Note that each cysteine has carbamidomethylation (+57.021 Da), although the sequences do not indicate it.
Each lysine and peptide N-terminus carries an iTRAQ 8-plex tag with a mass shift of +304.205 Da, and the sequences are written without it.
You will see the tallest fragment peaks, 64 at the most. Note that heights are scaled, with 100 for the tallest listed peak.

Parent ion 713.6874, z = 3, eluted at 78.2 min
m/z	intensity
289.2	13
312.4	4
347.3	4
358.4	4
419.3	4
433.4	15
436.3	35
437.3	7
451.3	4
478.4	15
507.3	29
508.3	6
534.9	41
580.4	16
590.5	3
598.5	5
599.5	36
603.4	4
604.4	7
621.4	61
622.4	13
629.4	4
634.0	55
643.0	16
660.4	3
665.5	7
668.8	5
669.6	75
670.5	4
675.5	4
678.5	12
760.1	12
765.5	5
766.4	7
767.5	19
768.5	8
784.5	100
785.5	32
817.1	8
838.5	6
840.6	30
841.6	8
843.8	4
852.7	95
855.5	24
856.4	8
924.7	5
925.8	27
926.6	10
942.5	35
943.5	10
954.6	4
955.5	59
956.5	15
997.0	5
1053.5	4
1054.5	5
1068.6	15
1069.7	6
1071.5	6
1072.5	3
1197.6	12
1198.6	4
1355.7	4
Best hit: QM(ox)LFDLESAYNAFNR
Estimated probability: 99%
Chemical formula: C88[13C]7H143N24[15N]O29S; Monoisotopic mass: 2138.0409 Da; Precursor error: -0.3 ppm; Share of listed intensity explained: 93%; Backbone bonds with an ion: 12 of 14; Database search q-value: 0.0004
Marked peaks:
  784.5 y6
  852.7 b12++
  669.6 b9-H2O++
  621.4 y5
  955.5 b5
  634.0 b8-H2O++
  534.9 b6++
  599.5 b7++
  436.3 y3
  942.5 y8
  785.5 y6 iso1
  840.6 b4
  507.3 y4
  925.8 b13++
  855.5 y7
  767.5 y6-NH3
  580.4 b2
  643.0 b8++
  956.5 b5 iso1
  478.4 b5++
  433.4 b1
  1068.6 b6
  289.2 y2
  622.4 y5 iso1
  1197.6 b7
  760.1 b10++
  678.5 b9++
  943.5 y8 iso1
  856.4 y7 iso1
  817.1 b11++
  768.5 y6-NH3 iso1
  841.6 b4 iso1
  604.4 y5-NH3
  766.4 y6-H2O
  437.3 y3 iso1
  665.5 a3
  1071.5 y9
  508.3 y4 iso1
  838.5 y7-NH3
  1069.7 b6 iso1
  1054.5 y9-NH3
  1053.5 y9-H2O
  1355.7 b9
  1198.6 b7 iso1
  675.5 b3-H2O
  603.4 y5-H2O
  1072.5 y9 iso1
  590.5 b7-H2O++

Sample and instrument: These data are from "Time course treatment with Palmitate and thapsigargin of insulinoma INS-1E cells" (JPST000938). The sample was obtained from Rattus rattus. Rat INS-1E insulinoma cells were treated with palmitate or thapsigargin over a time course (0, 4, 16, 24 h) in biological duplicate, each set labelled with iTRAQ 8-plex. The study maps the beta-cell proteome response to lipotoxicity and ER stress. Sample details: material: INS-1E insulinoma cells; strain: INS-1E. Proteolysis: trypsin. Measured on LTQ Orbitrap Velos (CID). Expect fragment mass errors of up to 0.5 m/z.